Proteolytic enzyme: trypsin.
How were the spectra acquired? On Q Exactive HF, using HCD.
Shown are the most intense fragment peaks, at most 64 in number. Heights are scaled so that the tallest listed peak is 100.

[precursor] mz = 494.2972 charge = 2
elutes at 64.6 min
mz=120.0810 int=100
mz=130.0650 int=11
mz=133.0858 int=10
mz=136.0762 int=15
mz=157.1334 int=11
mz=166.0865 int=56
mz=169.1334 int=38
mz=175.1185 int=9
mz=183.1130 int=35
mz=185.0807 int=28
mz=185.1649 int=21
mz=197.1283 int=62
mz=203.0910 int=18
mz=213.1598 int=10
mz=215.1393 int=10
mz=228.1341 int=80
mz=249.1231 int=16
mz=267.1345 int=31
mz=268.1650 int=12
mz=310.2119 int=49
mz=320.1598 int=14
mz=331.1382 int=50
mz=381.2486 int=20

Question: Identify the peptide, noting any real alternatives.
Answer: LVPLVQATF [0.98]

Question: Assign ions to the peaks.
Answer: immonium F 120.0810, int(VQ) 228.1341, int(VP) 197.1283, y1 166.0865, b3 310.2119, int(VP-28) 169.1334, y2 267.1345, a2 185.1649, y2-18 249.1231, y3-18 320.1598, b2 213.1598